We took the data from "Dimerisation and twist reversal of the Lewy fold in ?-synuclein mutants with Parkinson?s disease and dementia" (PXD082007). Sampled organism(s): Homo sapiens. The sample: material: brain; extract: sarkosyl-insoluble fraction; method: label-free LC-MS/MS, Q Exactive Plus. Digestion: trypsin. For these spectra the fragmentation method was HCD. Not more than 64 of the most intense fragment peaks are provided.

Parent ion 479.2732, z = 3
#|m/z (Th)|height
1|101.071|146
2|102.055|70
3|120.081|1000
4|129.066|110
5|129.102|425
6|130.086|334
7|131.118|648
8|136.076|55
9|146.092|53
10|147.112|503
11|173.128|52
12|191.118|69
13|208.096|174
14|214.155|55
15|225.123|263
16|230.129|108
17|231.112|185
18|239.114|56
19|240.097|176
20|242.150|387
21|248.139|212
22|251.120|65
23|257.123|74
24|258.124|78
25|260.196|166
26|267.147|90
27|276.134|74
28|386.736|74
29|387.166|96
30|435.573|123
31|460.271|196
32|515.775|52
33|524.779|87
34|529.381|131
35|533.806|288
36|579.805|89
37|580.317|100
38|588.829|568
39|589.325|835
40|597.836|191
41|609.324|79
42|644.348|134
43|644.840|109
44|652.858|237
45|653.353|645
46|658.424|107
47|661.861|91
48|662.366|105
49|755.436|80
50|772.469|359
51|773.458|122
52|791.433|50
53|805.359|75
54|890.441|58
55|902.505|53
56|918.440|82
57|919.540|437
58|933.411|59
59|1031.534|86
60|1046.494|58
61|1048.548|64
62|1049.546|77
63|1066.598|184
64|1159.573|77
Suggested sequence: LQQFFNERILK, confident, 99%
PTMs: none | Formula: C67H106N18O17 | Calculated monoisotopic mass: 1434.7983 Da | Mass error: -0.4 ppm | Intensity explained: 72% | Cleavages seen: 9 of 10 | Protein match: Unconventional myosin-VI (MYO6, Q9UM54) | Organism: Homo sapiens | Measured neutral mass: 1434.798 Da | Residues the ladder does not order: R8-I9
Annotated peaks: 101.07 -> Q immonium, 102.06 -> E immonium, 120.08 -> F immonium, 129.10 -> y1-18, 130.09 -> y1-17, 147.11 -> y1, 214.16 -> a2, 225.12 -> b2-17, 242.15 -> b2, 248.14 -> int. QF-28, 257.12 -> int. QQ, 260.20 -> y2, 276.13 -> int. QF, 386.74 -> y6^2, 460.27 -> y7^2, 529.38 -> y4, 533.81 -> y8^2, 579.81 -> b9-18^2, 588.83 -> y9-18^2, 589.33 -> y9-17^2, 597.84 -> y9^2, 652.86 -> y10-18^2, 653.35 -> y10-17^2, 658.42 -> y5, 661.86 -> y10^2, 662.37 -> y10^2 M+1, 755.44 -> y6-17, 772.47 -> y6, 902.51 -> y7-17, 919.54 -> y7, 1046.49 -> b8-17, 1066.60 -> y8, 1159.57 -> b9-17